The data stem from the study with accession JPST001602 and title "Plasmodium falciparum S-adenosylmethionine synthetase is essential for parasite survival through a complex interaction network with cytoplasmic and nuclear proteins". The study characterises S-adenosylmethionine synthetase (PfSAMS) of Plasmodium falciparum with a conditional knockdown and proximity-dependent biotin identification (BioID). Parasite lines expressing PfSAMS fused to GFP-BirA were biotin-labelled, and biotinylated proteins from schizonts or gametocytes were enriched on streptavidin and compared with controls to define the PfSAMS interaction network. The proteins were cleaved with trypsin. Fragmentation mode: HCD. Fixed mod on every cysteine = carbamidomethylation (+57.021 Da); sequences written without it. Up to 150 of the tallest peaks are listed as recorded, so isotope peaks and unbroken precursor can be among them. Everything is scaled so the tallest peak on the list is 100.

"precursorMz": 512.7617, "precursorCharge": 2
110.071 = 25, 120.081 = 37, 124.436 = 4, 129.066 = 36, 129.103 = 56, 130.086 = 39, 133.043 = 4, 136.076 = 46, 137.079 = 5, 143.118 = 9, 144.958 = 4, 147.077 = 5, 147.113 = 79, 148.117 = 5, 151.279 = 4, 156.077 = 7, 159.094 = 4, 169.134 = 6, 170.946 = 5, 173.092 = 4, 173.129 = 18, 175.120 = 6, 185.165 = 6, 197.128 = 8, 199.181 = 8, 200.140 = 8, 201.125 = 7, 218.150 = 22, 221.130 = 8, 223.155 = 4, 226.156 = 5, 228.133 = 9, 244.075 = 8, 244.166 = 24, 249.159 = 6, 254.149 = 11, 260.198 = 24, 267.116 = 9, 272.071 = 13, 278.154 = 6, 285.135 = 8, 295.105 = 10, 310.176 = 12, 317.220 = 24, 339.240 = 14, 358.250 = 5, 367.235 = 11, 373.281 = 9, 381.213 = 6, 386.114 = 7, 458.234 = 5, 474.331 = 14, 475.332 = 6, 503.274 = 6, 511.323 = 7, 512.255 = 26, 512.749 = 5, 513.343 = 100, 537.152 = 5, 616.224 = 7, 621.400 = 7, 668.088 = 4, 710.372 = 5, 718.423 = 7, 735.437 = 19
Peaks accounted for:
147.113 y1
260.198 y2
373.281 y3
474.331 y4
621.400 y5
735.437 y6
129.103 y1-H2O
130.086 y1-NH3
718.423 y6-NH3
272.071 b2-H2O
386.114 b3-H2O
120.081 imm. F
133.043 imm. C(cam)
148.117 y1 isotope
475.332 y4 isotope
Leading candidate: ECNFTLLK [0.99]
Precursor error: +2.9 ppm; Intensity explained: 35%; Neutral mass: 1023.509 Da; Residues the ladder does not order: E1-C2